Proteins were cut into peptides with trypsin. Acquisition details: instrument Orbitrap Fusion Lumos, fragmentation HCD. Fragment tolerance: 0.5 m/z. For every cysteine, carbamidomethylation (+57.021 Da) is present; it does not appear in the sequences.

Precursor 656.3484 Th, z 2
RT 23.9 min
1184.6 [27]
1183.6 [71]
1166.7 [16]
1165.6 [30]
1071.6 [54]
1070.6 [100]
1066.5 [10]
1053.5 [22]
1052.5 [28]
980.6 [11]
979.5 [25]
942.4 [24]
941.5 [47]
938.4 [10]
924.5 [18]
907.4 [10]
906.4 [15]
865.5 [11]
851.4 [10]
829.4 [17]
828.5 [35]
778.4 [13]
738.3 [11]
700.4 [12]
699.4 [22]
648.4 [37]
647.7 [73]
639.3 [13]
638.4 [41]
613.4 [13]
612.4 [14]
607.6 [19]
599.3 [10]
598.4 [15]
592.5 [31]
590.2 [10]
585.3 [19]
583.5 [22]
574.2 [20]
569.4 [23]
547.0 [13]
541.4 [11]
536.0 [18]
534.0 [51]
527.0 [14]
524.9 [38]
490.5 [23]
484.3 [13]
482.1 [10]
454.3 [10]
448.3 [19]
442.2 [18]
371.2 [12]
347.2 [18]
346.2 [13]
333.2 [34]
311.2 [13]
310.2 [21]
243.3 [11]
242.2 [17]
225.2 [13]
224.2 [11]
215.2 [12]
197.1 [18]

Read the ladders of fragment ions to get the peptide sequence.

With a charge of 2+, the precursor at m/z 656.3484 amounts to 1310.682 Da as a neutral molecule.

The y series is read from the C-terminus and starts from water plus a proton (19.018):
y ion 333.2: +314.2 = a gap consistent with K/Q + W
y ion 448.3: +115.1 = D
y ion 585.3: +137.0 = H
y ion 699.4: +114.1 = N
y ion 828.5: +129.1 = E
y ion 941.5: +113.0 = L/I
y ion 1070.6: +129.1 = E
y ion 1183.6: +113.0 = L/I
End of the y ladder to MH+: 128.1 = K/Q

Take a proton (1.007) as the start and read the b series from the N-terminus:
b2 242.2: +241.2 = a gap consistent with K/Q + L/I
b3 371.2: +129.0 = E
b4 484.3: +113.1 = L/I
b ion 979.5: +495.2 = unidentified residues
b ion 1066.5: +87.0 = S
b ion 1165.6: +99.1 = V
Last b ion to MH+ minus water: 128.1 = K/Q

For the matched peptide, KLELENHDSVK, the calculated mass is 1310.683 Da. Caveat: nothing in these steps tells L from I or K from Q.

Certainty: confident, 99%
Assignments: 224.2 [b2-H2O], 225.2 [b2-NH3], 242.2 [b2], 333.2 [y3], 371.2 [b3], 448.3 [y4], 484.3 [b4], 490.5 [b8++], 534.0 [b9++], 536.0 [y9++], 583.5 [b10++ or y10-H2O++], 585.3 [y5], 592.5 [y10++], 647.7 [precursor-H2O++], 699.4 [y6], 700.4 [y6 13C], 828.5 [y7], 829.4 [y7 13C], 941.5 [y8], 942.4 [y8 13C], 979.5 [b8], 980.6 [b8 13C], 1052.5 [y9-H2O], 1066.5 [b9], 1070.6 [y9], 1071.6 [y9 13C], 1165.6 [b10], 1183.6 [y10], 1184.6 [y10 13C]